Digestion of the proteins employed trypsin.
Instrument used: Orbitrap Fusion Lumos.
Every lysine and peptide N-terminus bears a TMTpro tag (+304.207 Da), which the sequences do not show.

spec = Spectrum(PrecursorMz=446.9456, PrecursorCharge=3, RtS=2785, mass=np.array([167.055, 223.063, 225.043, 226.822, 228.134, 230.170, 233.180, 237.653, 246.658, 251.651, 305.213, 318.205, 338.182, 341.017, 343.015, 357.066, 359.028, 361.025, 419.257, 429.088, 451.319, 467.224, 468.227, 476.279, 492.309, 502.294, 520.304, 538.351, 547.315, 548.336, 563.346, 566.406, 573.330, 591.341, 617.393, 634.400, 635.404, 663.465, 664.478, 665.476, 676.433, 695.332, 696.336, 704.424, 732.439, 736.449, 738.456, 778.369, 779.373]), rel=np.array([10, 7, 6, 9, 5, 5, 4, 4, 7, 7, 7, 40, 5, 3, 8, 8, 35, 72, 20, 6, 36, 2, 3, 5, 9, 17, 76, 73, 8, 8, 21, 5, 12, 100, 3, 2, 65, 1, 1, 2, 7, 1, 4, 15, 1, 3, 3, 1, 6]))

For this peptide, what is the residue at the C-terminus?
K, lysine.

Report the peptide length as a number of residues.
Residues: 7.

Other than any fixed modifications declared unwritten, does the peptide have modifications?
No, none.

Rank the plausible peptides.
NTAIPSK (confidence 0.99)

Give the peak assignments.
ion	m/z
b(3)+	591.341
b(2)+	520.304
y(2)+	538.351
y(3)+	635.404
y(3)++	318.205
y(1)+	451.319
a(3)+	563.346
b(1)+	419.257
b(2)-H2O+	502.294
b(4)+	704.424
b(3)-H2O+	573.330
a(2)+	492.309
cleaved tag	305.213
a(4)+	676.433
y(3)-H2O+	617.393

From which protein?
Chaperone protein DnaK (dnaK, Q6MNF8), residues 407 to 413.

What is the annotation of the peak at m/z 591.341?
The m/z 591.341 peak is b(3)+, meaning the first 3 residues (NTA), charge 1+.